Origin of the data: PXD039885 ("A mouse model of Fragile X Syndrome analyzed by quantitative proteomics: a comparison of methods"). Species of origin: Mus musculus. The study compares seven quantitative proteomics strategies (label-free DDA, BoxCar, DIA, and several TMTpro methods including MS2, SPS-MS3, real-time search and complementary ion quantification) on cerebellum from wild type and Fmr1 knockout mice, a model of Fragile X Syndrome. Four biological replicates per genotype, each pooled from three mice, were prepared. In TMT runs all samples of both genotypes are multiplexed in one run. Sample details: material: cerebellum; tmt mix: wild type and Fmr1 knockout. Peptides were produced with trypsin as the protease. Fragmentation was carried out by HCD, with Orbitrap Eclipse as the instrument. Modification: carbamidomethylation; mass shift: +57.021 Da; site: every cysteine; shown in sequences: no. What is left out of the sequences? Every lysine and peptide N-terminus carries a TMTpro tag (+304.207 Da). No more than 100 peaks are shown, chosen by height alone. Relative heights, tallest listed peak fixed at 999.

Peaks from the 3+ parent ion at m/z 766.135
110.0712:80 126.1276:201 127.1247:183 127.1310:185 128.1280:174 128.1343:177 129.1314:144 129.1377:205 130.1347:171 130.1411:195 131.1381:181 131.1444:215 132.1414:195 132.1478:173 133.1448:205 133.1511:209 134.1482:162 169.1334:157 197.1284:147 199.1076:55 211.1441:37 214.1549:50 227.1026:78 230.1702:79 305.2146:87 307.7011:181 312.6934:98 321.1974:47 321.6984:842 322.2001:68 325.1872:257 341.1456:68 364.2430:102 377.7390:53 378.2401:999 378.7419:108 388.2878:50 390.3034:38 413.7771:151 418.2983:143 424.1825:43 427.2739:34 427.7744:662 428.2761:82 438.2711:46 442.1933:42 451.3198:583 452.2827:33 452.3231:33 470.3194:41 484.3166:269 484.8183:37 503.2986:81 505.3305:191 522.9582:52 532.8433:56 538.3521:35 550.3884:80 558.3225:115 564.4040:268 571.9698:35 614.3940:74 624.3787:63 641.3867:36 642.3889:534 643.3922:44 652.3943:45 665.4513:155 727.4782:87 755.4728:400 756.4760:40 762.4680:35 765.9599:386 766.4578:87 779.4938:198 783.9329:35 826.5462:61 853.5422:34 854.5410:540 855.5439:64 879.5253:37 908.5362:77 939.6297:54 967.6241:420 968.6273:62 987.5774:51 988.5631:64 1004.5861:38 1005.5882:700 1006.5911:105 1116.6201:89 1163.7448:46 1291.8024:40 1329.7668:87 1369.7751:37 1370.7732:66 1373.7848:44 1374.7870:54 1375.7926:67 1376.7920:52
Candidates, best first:
1. ISHLVLPVQPENTLK (very strong)
Calculated monoisotopic mass: 2295.3811 Da
Share of listed intensity explained: 86%
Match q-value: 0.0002
Neutral mass: 2295.383 Da
Stretches of unproven order: none
Marked peaks: 451.3198 = y1, 564.4040 = y2, 665.4513 = y3, 779.4938 = y4, 908.5362 = y5, 1005.5882 = y6, 503.2986 = y6++, 1329.7668 = y9, 418.2983 = b1, 505.3305 = b2, 642.3889 = b3, 321.6984 = b3++, 755.4728 = b4, 378.2401 = b4++, 854.5410 = b5, 427.7744 = b5++, 967.6241 = b6, 484.3166 = b6++, 532.8433 = b7++, 1163.7448 = b8, 1291.8024 = b9, 762.4680 = y4-NH3, 987.5774 = y6-H2O, 988.5631 = y6-NH3, 1116.6201 = y7-NH3, 558.3225 = y7-H2O++, 624.3787 = b3-H2O, 312.6934 = b3-H2O++, 390.3034 = a1, 614.3940 = a3, 727.4782 = a4, 826.5462 = a5, 939.6297 = a6, 169.1334 = int(PV-CO), 197.1284 = int(PV), 199.1076 = int(PE-CO), 211.1441 = int(LP), 227.1026 = int(PE), 325.1872 = int(PVQ), 341.1456 = int(PEN), 438.2711 = int(LPVQ), 442.1933 = int(PENT), 110.0712 = Imm-H, 305.2146 = tag ion, 126.1276 = reporter ion, 127.1247 = reporter ion, 127.1310 = reporter ion, 128.1280 = reporter ion, 128.1343 = reporter ion, 129.1314 = reporter ion, 129.1377 = reporter ion, 130.1347 = reporter ion, 130.1411 = reporter ion, 131.1381 = reporter ion, 131.1444 = reporter ion, 132.1414 = reporter ion, 132.1478 = reporter ion, 133.1448 = reporter ion, 133.1511 = reporter ion, 134.1482 = reporter ion, 322.2001 = b3++ 13C, 378.7419 = b4++ 13C, 428.2761 = b5++ 13C, 452.3231 = y1 13C, 484.8183 = b6++ 13C, 643.3922 = b3 13C, 756.4760 = b4 13C, 855.5439 = b5 13C, 968.6273 = b6 13C, 1006.5911 = y6 13C